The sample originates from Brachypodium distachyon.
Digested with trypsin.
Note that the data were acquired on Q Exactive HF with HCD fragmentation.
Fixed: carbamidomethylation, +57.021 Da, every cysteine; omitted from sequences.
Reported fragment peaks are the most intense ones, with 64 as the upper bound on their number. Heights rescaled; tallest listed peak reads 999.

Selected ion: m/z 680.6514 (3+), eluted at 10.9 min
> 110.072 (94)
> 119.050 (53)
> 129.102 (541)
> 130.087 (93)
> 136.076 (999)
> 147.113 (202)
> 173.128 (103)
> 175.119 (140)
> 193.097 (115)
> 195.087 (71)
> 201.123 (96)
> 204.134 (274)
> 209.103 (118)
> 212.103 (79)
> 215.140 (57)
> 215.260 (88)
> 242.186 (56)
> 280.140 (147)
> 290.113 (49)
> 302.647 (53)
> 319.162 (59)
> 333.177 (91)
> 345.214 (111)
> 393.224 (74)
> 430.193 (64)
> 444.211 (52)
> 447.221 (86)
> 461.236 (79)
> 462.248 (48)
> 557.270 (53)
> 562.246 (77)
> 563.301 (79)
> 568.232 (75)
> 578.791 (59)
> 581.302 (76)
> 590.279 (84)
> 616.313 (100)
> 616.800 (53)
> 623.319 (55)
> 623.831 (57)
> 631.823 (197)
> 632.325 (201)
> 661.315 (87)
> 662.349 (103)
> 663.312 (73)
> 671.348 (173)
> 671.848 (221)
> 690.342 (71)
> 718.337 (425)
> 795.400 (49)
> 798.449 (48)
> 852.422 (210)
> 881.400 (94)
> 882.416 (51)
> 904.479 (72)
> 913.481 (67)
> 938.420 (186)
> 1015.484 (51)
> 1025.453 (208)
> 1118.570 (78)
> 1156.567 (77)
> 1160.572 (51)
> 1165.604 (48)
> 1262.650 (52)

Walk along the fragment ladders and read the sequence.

The precursor ion (m/z 680.6514, charge 3+) has a neutral mass of 2038.932 Da.

y series, C-terminal end first, starting from the mass of water plus a proton (19.018):
y1 147.113: +128.095 = K
y(n) 333.177: +186.064 = a gap, perhaps W, or A + D, or E + G
y(n) 461.236: +128.059 = Q
y(n) 590.279: +129.043 = E
y(n) 661.315: +71.036 = A
y(n) 718.337: +57.022 = G
y(n) 881.400: +163.063 = Y
y(n) 938.420: +57.020 = G
y(n) 1025.453: +87.033 = S
Last y ion to whole peptide (MH+): 1014.49 = a stretch that the mass alone does not identify

b ladder as read from the N-terminus, with a proton (1.007) as the base:
b2 209.103: +208.096 = a gap, perhaps A + H
b3 280.140: +71.037 = A
b4 393.224: +113.084 = L/I
b6 581.302: +188.078 = a gap, perhaps G + M, or S + T
b8 795.400: +214.098 = a gap, perhaps D + V
b9 852.422: +57.022 = G
b10 1015.484: +163.062 = Y

What the steps support is (208.096 Da)AL(188.078 Da)(214.098 Da)GYSGYGAEQ(186.064 Da)K; they leave the rest open. Mass does not tell L from I, so L stands for either.

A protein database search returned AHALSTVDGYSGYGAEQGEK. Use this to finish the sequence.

208.096: AH, 208.096 by calculation
188.078: ST, 188.080 by calculation
214.098: VD, 214.095 by calculation
186.064: GE, 186.064 by calculation
Calculated mass 2038.923 Da; observed 2038.932 Da.

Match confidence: high
Fragment assignments: {"immonium H": 110.07, "y(1)-H2O": 129.10, "y(1)-NH3": 130.09, "immonium Y": 136.08, "y(1)": 147.11, "internal-LS-CO": 173.13, "internal-LS": 201.12, "b(2)": 209.10, "b(3)": 280.14, "y(3)": 333.18, "b(4)": 393.22, "y(4)-NH3": 444.21, "y(4)": 461.24, "b(5)-H2O": 462.25, "b(6)": 581.30, "y(5)": 590.28, "y(6)": 661.32, "y(7)": 718.34, "b(8)": 795.40, "b(9)": 852.42, "y(8)": 881.40, "y(9)": 938.42, "b(10)": 1015.48, "y(10)": 1025.45}